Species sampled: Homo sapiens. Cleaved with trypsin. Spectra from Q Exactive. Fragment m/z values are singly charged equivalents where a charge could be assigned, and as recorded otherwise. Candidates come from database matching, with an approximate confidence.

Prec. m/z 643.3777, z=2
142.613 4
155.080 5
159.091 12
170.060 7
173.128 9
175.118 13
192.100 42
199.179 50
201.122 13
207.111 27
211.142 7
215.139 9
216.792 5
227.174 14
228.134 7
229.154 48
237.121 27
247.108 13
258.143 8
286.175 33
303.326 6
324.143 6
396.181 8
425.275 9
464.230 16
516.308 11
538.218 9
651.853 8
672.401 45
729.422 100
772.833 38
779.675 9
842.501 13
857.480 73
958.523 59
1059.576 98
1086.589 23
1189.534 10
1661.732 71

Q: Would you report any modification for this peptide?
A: Negative.

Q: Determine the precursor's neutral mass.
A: The value is 1284.741 Da, the product of (m/z − 1.00728) and 2.

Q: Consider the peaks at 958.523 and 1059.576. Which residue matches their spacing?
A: Measured gap 101.053 versus residue mass 101.048: a match to threonine (T).

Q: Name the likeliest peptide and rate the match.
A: LLTTGQGVVLER
Chance of being right: 0.99

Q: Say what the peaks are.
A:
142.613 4 unassigned
155.080 5 unassigned
159.091 12 unassigned
170.060 7 unassigned
173.128 9 unassigned
175.118 13 y1
192.100 42 unassigned
199.179 50 a2
201.122 13 unassigned
207.111 27 unassigned
211.142 7 unassigned
215.139 9 unassigned
216.792 5 unassigned
227.174 14 b2
228.134 7 unassigned
229.154 48 unassigned
237.121 27 unassigned
247.108 13 unassigned
258.143 8 unassigned
286.175 33 unassigned
303.326 6 unassigned
324.143 6 unassigned
396.181 8 unassigned
425.275 9 unassigned
464.230 16 unassigned
516.308 11 y4
538.218 9 unassigned
651.853 8 unassigned
672.401 45 y6
729.422 100 unassigned
772.833 38 unassigned
779.675 9 unassigned
842.501 13 unassigned
857.480 73 y8
958.523 59 y9
1059.576 98 y10
1086.589 23 unassigned
1189.534 10 unassigned
1661.732 71 unassigned

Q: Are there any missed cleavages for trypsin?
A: No site was missed.

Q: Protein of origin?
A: NADH dehydrogenase [ubiquinone] 1 alpha subcomplex subunit 10, mitochondrial (NDUFA10, O95299), residues 150 to 161.

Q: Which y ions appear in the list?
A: y1, y4, y6, y8, y9 and y10.